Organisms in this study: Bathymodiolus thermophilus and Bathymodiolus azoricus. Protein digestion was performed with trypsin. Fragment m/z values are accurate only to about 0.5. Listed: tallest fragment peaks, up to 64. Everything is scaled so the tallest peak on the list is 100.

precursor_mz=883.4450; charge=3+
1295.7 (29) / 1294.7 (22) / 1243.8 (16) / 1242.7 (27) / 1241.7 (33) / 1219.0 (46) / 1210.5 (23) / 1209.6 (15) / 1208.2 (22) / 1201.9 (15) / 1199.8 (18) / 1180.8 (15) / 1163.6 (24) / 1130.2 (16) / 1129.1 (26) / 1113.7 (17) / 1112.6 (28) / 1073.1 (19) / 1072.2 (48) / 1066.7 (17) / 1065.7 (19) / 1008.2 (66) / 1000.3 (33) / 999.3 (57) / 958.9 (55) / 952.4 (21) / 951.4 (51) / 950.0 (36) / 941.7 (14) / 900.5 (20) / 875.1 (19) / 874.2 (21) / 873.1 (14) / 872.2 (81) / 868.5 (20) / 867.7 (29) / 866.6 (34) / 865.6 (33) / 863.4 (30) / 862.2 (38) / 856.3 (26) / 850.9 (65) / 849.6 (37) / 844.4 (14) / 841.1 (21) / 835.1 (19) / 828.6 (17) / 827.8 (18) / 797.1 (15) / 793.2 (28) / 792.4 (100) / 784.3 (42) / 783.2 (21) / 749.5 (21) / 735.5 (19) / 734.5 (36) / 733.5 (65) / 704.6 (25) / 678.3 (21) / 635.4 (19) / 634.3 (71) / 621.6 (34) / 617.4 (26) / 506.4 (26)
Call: VIGNSGDKIDIELNDNAFVQNSASK (confident)
PTMs: none
Calculated mass: 2647.3089 Da
Intensity explained: 49%
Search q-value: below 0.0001
Precursor neutral mass: 2647.313 Da
Order taken from the database: V1-I2, G3-I11, N14-D15, A17-F18, S22-A23, S24-K25
Identified fragments: y5 at 506.4; y6-NH3 at 617.4; b12^2 at 621.6; y6 at 634.3; y6 13C at 635.4; b13^2 at 678.3; y13^2 at 704.6; y7 at 733.5; y7 13C at 734.5; b15^2 at 792.4; b16^2 at 849.6; y9 at 951.4; y9 13C at 952.4; b18^2 at 958.9; b19^2 at 1008.2; y10 at 1065.7; b20^2 at 1072.2; b11 at 1112.6; b11 13C at 1113.7; b21^2 at 1129.1; b22-H2O^2 or y11-NH3 at 1163.6; b23^2 at 1208.2; y23^2 at 1219.0; b12 at 1241.7; b12 13C at 1242.7; y12 at 1294.7